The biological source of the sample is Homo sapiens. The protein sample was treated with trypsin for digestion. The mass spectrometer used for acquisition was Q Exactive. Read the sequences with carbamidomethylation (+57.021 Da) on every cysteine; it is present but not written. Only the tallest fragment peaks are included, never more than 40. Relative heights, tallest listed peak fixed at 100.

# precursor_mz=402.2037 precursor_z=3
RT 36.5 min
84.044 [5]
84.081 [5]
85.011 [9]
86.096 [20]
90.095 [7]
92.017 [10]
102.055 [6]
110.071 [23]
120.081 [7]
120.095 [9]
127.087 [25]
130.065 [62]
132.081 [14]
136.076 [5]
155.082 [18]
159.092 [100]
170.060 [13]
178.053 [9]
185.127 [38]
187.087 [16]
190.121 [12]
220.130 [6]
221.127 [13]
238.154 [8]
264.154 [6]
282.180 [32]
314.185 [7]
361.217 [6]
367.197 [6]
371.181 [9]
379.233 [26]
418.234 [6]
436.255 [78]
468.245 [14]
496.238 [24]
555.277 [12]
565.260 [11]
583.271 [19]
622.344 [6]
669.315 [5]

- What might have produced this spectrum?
  AR(+10)EESWGPPR(+10)
Confidence: high, 99%

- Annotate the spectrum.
  y1	185.127
y2	282.180
y3	379.233
y3²⁺	190.121
y4	436.255
b2	238.154
b3	367.197
b4	496.238
b5	583.271
b2-NH3	221.127
b5-H2O	565.260
a4	468.245
a5	555.277
int. GP-CO	127.087
int. GP	155.082
imm E-H2O	84.044
imm E	102.055
imm W	159.092